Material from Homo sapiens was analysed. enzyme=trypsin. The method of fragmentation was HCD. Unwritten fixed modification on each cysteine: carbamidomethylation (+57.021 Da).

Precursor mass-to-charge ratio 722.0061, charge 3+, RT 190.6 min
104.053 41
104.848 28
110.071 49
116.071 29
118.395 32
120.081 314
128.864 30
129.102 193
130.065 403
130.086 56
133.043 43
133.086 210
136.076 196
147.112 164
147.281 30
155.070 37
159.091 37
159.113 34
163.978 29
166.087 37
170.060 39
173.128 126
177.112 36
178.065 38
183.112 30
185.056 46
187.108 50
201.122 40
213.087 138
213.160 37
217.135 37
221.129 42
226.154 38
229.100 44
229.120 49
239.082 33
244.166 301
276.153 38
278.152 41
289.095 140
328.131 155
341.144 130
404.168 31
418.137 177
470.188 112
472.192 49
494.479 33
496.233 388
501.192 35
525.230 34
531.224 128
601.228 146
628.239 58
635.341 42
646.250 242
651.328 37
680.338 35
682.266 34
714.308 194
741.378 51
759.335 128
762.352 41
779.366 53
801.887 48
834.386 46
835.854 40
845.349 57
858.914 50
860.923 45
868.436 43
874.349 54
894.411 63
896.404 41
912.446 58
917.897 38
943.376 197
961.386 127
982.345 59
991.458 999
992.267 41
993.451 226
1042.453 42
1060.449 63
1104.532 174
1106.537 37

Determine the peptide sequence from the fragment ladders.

Precursor record: m/z 722.0061 | charge 3+ | neutral mass 2162.996 Da.

y series, read from the C-terminus, beginning at water plus a proton (19.018):
y1 147.112: +128.094 = K
y2 278.152: +131.040 = M
y? 651.328: +373.176 = a stretch of undetermined residues
y? 894.411: +243.083 = a mass that would fit D + Q, or E + N, or G + W
y? 991.458: +97.047 = P
y? 1104.532: +113.074 = L/I
The gap from the last y ion to the whole peptide (MH+) is 1059.47, which corresponds to a stretch of undetermined residues

b fragments, read from the N-terminus, starting with one proton (1.007):
b2 289.095: +288.088 = a mass that would fit C(+57.02) + Q
b3 418.137: +129.042 = E
b4 531.224: +113.087 = L/I
b5 646.250: +115.026 = D
b6 759.335: +113.085 = L/I
b7 874.349: +115.014 = D
b8 961.386: +87.037 = S
b9 1060.449: +99.063 = V

So far the sequence reads [288.088]ELDLDSVLP[243.083][373.176]MK, with masses in place of the unread parts. L = Leu or Ile.

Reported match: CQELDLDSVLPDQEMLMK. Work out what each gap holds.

288.088: C(cam)Q, 288.089 by calculation
243.083: DQ, 243.086 by calculation
373.176: EML, 373.167 by calculation
Peptide mass: 2162.990 Da (calculated).

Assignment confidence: 99%
Fragment ions:
- 991.458: y8
- 496.233: y8²⁺
- 646.250: b5
- 943.376: b8-H2O
- 714.308: int. PDQEML
- 129.102: y1-H2O
- 418.137: b3
- 1104.532: y9
- 147.112: y1
- 601.228: int. PDQEM
- 289.095: b2
- 213.087: int. PD
- 341.144: int. PDQ
- 531.224: b4
- 759.335: b6
- 961.386: b8
- 470.188: int. PDQE
- 1060.449: b9
- 894.411: y7
- 628.239: b5-H2O
- 130.086: y1-NH3
- 874.349: b7
- 779.366: y6
- 187.108: int. SV
- 229.120: int. LD
- 133.043: a1
- 1042.453: b9-H2O
- 104.053: Imm-M
- 278.152: y2
- 762.352: y6-NH3
- 201.122: int. LD-CO
- 651.328: y5
- 213.160: int. VL
- 159.113: int. SV-CO